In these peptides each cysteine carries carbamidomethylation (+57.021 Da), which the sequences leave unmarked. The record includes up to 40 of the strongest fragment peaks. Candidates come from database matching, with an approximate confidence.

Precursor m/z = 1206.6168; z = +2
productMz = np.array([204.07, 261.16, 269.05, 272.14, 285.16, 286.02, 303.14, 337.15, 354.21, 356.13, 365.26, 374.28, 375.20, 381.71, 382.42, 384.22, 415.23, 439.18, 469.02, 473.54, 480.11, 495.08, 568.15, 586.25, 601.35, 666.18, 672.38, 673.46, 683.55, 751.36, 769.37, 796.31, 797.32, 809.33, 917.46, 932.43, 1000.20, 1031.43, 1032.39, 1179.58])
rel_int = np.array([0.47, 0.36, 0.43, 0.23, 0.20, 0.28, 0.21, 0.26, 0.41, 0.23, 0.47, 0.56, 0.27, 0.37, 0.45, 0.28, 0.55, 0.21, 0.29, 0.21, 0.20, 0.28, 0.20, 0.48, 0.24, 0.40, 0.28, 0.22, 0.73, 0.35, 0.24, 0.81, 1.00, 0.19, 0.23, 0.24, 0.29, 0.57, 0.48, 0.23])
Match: IGEDPNGIPNNLM[Oxidation]PYVAQVAVGK
Assignment confidence: fairly high
Mods: oxidation on M13
Elemental formula: C106H170N28O34S
Monoisotopic mass: 2411.2155 Da
Share of listed intensity explained: 39%
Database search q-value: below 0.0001
From protein: UDP-glucose 4-epimerase (galE, P55180)
Protein positions: 188-210
Neutral mass: 2411.219 Da
Residues whose order the peaks leave open: I1-D4, P5-I8, P9-M13, P14-V16, G22-K23
Fragment matches:
mz,ion
204.07,y2+
272.14,a3+
285.16,y3-H2O+
286.02,y3-NH3+
303.14,y3+
356.13,y4-H2O+
374.28,y4+
415.23,b4+
473.54,y5+
601.35,y6+
666.18,b7-NH3+
672.38,y7+
796.31,b8+
809.33,y15++
917.46,y9-NH3+
1031.43,y10+

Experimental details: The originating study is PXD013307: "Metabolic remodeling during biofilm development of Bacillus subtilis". In terms of species, the sample is from Bacillus subtilis subsp. subtilis NCIB 3610 = ATCC 6051 = DSM 10. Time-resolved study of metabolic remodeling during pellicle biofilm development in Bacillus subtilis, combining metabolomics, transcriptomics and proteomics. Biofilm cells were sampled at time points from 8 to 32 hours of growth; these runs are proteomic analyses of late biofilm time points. The sample: strain: NCIB 3610; material: pellicle biofilm cells; time: 28 h. Cleavage enzyme: trypsin. Fragmentation technique: HCD. The fragment scans are low resolution (about ±0.5 m/z).